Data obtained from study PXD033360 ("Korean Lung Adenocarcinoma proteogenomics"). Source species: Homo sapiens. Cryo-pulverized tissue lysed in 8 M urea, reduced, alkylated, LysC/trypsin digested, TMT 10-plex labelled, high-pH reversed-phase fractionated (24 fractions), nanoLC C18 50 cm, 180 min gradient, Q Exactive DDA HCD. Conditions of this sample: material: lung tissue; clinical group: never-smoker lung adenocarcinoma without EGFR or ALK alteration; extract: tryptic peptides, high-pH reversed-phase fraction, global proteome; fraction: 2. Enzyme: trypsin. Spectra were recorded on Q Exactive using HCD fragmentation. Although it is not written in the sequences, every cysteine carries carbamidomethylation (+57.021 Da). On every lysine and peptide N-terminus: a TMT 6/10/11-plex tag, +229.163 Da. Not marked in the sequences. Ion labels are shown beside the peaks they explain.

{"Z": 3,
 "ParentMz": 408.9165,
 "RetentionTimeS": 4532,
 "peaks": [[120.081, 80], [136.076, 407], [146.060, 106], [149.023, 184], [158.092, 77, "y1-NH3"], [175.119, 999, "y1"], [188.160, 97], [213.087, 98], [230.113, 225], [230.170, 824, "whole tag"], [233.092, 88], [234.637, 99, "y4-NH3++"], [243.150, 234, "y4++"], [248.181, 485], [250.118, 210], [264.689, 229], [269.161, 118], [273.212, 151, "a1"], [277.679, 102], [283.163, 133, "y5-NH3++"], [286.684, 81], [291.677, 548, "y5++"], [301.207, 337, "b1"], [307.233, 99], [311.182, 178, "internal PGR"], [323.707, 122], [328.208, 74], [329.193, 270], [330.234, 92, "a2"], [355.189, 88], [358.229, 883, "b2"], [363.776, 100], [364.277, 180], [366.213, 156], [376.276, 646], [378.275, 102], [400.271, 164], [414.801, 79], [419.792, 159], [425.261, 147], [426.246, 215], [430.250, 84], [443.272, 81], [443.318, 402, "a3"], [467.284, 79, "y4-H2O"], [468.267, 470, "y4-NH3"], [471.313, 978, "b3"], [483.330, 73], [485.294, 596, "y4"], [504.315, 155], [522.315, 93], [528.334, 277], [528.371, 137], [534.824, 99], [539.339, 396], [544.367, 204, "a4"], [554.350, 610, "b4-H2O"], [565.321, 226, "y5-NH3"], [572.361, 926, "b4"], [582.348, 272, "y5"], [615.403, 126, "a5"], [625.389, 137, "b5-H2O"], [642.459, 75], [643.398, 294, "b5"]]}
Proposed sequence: AGLTAPPGRR
Est. probability: 0.99
Mods: only the fixed ones | Chemical formula: C50[13C]4H94N17[15N]O14 | Calculated monoisotopic mass: 1223.7301 Da | Backbone bonds with an ion: 7 of 9 | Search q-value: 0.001 | Neutral mass: 1223.728 Da | Termini: one end was not made by the enzyme